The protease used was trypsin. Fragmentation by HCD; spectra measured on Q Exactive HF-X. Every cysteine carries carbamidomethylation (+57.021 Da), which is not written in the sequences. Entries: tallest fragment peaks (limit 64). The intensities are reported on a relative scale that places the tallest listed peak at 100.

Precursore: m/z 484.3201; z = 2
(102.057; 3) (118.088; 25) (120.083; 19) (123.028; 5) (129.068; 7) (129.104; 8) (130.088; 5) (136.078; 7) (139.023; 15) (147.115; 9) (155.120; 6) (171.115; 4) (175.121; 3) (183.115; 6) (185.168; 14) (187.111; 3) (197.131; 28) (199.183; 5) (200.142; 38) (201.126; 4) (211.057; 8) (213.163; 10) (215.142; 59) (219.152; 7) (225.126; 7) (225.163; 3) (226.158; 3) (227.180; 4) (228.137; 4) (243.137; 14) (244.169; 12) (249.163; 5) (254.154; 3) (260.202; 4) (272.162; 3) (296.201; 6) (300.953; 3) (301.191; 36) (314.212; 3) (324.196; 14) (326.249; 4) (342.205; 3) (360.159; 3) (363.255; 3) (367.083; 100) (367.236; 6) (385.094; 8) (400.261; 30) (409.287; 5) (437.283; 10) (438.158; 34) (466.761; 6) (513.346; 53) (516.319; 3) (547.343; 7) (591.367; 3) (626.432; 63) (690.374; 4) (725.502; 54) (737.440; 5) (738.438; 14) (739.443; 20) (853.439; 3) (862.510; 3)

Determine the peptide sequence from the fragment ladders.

Precursor neutral mass is 966.626 Da (m/z 484.3201, charge state 2+).

y series, C-terminal end first, starting from the mass of water plus a proton (19.018):
y1 147.115: +128.097 = K
y2 244.169: +97.054 = P
y3 301.191: +57.022 = G
y4 400.261: +99.070 = V
y5 513.346: +113.085 = L/I
y6 626.432: +113.086 = L/I
y7 725.502: +99.070 = V
How far from the last y ion to MH+? 242.13 = a gap, perhaps E + L/I, or K + N

b ladder, read from the N-terminal end, beginning with a proton (1.007):
b2 243.137: +242.130 = a gap, perhaps E + L/I, or K + N
b3 342.205: +99.068 = V

So far the sequence reads [gap 242.130]VLLVGPK, with masses in place of the unread parts. Leu and Ile weigh the same, so both are written L.

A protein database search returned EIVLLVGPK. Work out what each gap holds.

- EI: calculated 242.127, observed 242.130
Its calculated mass is 966.611 Da, and the precursor gives 966.626.

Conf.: 99%
Peak annotations: a1 = 102.057; y1-H2O = 129.104; y1-NH3 = 130.088; y1 = 147.115; int. IV-CO = 185.168; int. LL-CO = 199.183; int. IV = 213.163; a2 = 215.142; b2-H2O = 225.126; y2-H2O = 226.158; int. LL = 227.180; b2 = 243.137; y2 = 244.169; int. VGP = 254.154; y3 = 301.191; a3 = 314.212; b3-H2O = 324.196; int. IVL = 326.249; b3 = 342.205; y7++ = 363.255; int. LVGP = 367.236; y4 = 400.261; b4-H2O = 437.283; y5 = 513.346; y6 = 626.432; y7 = 725.502